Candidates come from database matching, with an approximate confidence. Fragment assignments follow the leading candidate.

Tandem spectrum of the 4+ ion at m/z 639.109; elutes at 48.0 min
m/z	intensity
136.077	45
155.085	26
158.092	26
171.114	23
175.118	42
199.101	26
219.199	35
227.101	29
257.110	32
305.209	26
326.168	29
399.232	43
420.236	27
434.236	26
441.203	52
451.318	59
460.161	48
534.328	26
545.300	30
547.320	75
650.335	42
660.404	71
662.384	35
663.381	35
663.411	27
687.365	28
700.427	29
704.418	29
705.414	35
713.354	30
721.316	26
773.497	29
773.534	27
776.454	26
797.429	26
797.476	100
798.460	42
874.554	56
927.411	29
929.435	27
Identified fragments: 175.12 = y1 +R; 797.48 = y8; 399.23 = y8^2; 773.50 = b4; 874.55 = b5 +T; 158.09 = y1-NH3; 326.17 = internal PEV; 305.21 = cleaved tag
Proposed peptide: (itraq8)-ELIITPEVDLSEIPGAQVAVR, probability 60%

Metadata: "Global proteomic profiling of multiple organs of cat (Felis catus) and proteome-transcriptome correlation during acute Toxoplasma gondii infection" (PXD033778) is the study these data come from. The sample was taken from Felis catus. The sample: time: 7 days post-infection. The sample was digested using trypsin. MS instrument: TripleTOF 5600.